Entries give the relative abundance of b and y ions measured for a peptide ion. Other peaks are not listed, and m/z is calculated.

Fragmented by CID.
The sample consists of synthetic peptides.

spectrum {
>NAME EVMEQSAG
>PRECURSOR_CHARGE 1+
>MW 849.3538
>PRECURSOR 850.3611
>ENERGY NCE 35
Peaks
775.329 / 100% <b7>
704.292 / 35% <b6>
617.260 / 29% <b5>
622.250 / 13% <y6>
362.167 / 6% <y4>
489.201 / 6% <b4>
491.210 / 5% <y5>
360.159 / 4% <b3>
}

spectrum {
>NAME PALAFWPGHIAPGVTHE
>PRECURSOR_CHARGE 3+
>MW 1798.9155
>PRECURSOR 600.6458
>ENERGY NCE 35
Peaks
816.420 / 100% <y15 2+>
759.878 / 62% <y14 2+>
724.359 / 53% <y13 2+>
639.310 / 37% <y6>
557.786 / 33% <y11 2+>
489.253 / 32% <b9 2+>
851.939 / 29% <y16 2+>
710.347 / 27% <y7>
650.825 / 22% <y12 2+>
545.795 / 20% <b10 2+>
581.314 / 20% <b11 2+>
282.181 / 12% <b3>
686.366 / 12% <b6>
823.431 / 11% <y8>
353.218 / 10% <b4>
500.287 / 10% <b5>
1114.564 / 9% <y11>
542.257 / 7% <y5>
480.749 / 6% <y9 2+>
658.351 / 6% <b13 2+>
707.885 / 6% <b14 2+>
758.409 / 6% <b15 2+>
826.938 / 5% <b16 2+>
386.167 / 4% <y3>
977.499 / 4% <b9>
285.119 / 3% <y2>
320.158 / 3% <y6 2+>
509.259 / 3% <y10 2+>
840.440 / 3% <b8>
1161.620 / 3% <b11>
783.419 / 2% <b7>
1017.511 / 2% <y10>
355.677 / 1% <y7 2+>
485.235 / 1% <y4>
629.840 / 1% <b12 2+>
960.490 / 1% <y9>
}

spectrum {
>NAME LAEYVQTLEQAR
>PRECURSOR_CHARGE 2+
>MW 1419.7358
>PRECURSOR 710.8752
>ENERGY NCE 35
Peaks
845.448 / 100% <y7>
503.257 / 66% <y4>
944.516 / 40% <y8>
717.389 / 39% <y6>
576.303 / 36% <b5>
616.341 / 33% <y5>
918.493 / 26% <b8>
374.215 / 22% <y3>
618.815 / 20% <y10 2+>
1107.579 / 20% <y9>
477.234 / 14% <b4>
1246.631 / 14% <b11>
805.409 / 11% <b7>
1047.536 / 11% <b9>
1175.594 / 10% <b10>
314.171 / 9% <b3>
246.156 / 7% <y2>
1236.622 / 6% <y10>
654.333 / 5% <y11 2+>
554.293 / 3% <y9 2+>
423.227 / 2% <y7 2+>
472.762 / 2% <y8 2+>
}

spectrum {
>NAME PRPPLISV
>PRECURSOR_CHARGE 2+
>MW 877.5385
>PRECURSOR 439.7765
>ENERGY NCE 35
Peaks
674.435 / 100% <b6>
381.237 / 76% <b7 2+>
205.118 / 55% <y2>
625.392 / 44% <y6>
254.161 / 39% <b2>
761.467 / 31% <b7>
561.351 / 22% <b5>
431.286 / 17% <y4>
337.721 / 12% <b6 2+>
318.202 / 5% <y3>
391.250 / 4% <y7 2+>
281.179 / 3% <b5 2+>
}

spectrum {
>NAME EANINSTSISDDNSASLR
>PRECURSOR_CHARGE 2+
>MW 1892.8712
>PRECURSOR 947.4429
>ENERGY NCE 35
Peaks
964.433 / 100% <y9>
1164.549 / 38% <y11>
1466.672 / 27% <y14>
1077.517 / 23% <y10>
877.401 / 22% <y8>
1352.629 / 21% <y13>
1265.597 / 18% <y12>
930.453 / 15% <b9>
762.374 / 11% <y7>
647.347 / 9% <y6>
375.235 / 7% <y3>
847.403 / 6% <y16 2+>
533.304 / 5% <y5>
446.272 / 4% <y4>
730.337 / 4% <b7>
817.369 / 4% <b8>
1247.539 / 4% <b12>
1448.614 / 4% <b14>
315.130 / 3% <b3>
428.214 / 3% <b4>
542.257 / 3% <b5>
629.289 / 3% <b6>
1017.485 / 3% <b10>
1132.512 / 3% <b11>
1519.651 / 3% <b15>
676.818 / 2% <y13 2+>
790.382 / 2% <y15 2+>
1361.582 / 2% <b13>
1579.756 / 2% <y15>
1719.767 / 2% <b17>
288.203 / 1% <y2>
733.840 / 1% <y14 2+>
}

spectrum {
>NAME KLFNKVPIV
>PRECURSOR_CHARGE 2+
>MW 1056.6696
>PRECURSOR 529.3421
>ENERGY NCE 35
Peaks
470.803 / 100% <b8 2+>
730.461 / 49% <b6>
328.223 / 31% <y3>
816.498 / 16% <y7>
929.582 / 13% <y8>
414.261 / 12% <b7 2+>
631.393 / 8% <b5>
427.292 / 5% <y4>
503.298 / 5% <b4>
669.429 / 5% <y6>
231.170 / 3% <y2>
242.186 / 3% <b2>
389.255 / 3% <b3>
555.386 / 2% <y5>
827.514 / 2% <b7>
940.598 / 2% <b8>
365.734 / 1% <b6 2+>
}

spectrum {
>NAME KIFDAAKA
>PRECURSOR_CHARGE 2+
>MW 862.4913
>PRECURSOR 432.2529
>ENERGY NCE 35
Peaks
622.320 / 100% <y6>
735.404 / 82% <y7>
646.356 / 81% <b6>
360.224 / 51% <y4>
504.282 / 38% <b4>
218.150 / 15% <y2>
387.729 / 14% <b7 2+>
475.251 / 11% <y5>
242.186 / 9% <b2>
389.255 / 8% <b3>
774.451 / 7% <b7>
575.319 / 6% <b5>
289.187 / 5% <y3>
368.205 / 3% <y7 2+>
}

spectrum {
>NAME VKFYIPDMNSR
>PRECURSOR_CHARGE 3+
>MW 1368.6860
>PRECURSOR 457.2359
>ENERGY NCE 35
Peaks
360.161 / 100% <y6 2+>
651.386 / 36% <b5>
719.314 / 18% <y6>
326.197 / 12% <b5 2+>
416.703 / 6% <y7 2+>
376.194 / 5% <y3>
432.237 / 5% <b7 2+>
507.234 / 5% <y4>
538.302 / 5% <b4>
571.769 / 5% <y9 2+>
622.261 / 5% <y5>
375.239 / 4% <b3>
635.816 / 3% <y10 2+>
497.757 / 2% <b8 2+>
498.234 / 2% <y8 2+>
228.171 / 1% <b2>
254.121 / 1% <y4 2+>
863.466 / 1% <b7>
}

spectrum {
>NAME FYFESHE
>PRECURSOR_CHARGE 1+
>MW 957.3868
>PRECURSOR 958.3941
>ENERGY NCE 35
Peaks
811.326 / 100% <y6>
648.262 / 49% <y5>
372.151 / 22% <y3>
501.194 / 12% <y4>
285.119 / 11% <y2>
674.282 / 8% <b5>
587.250 / 4% <b4>
311.139 / 3% <b2>
458.207 / 2% <b3>
}